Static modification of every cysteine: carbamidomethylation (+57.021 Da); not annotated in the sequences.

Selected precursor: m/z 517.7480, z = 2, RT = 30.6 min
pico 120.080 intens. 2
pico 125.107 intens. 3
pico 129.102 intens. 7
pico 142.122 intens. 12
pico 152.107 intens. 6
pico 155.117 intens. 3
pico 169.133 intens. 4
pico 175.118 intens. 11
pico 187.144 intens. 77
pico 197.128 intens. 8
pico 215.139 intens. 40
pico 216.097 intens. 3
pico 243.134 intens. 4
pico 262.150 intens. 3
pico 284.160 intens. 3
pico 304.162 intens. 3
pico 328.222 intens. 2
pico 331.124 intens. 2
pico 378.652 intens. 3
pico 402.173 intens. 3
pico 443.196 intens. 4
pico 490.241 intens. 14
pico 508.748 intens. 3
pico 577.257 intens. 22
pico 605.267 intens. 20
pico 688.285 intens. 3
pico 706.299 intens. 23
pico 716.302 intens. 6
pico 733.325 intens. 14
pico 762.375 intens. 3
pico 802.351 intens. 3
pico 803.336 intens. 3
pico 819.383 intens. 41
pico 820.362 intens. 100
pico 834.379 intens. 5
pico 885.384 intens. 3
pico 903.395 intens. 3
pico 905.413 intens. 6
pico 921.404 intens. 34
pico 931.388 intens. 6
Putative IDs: {"LTSQDWER": "secure, 99%"}
PTMs: none; Theoretical neutral mass: 1033.4829 Da; Error: -1.4 ppm; Backbone bonds with an ion: 7 of 7; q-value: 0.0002; Protein: Alpha-1,3/1,6-mannosyltransferase ALG2 (ALG2, Q9H553); Protein positions: 254-261; Taxon: Homo sapiens; Precursor neutral mass: 1033.481 Da; Order taken from the database: none
Annotation: 175.118 is y(1), 304.162 is y(2), 490.241 is y(3), 605.267 is y(4), 733.325 is y(5), 820.362 is y(6), 921.404 is y(7), 215.139 is b(2), 716.302 is y(5)-NH3, 802.351 is y(6)-H2O, 803.336 is y(6)-NH3, 402.173 is y(6)-NH3^2+, 903.395 is y(7)-H2O, 197.128 is b(2)-H2O, 284.160 is b(3)-H2O, 187.144 is a(2), 508.748 is prec-H2O^2+, 216.097 is internal SQ, 331.124 is internal SQD

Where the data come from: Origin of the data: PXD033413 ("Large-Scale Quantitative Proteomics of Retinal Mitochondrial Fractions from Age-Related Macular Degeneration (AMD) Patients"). The sample was sourced from Homo sapiens. The sample: material: retinal pigment epithelium, organelle-enriched fraction; clinical group: no AMD (Minnesota Grading System stage 1). The protease here was trypsin. Mass spectrometer: Orbitrap Fusion Lumos.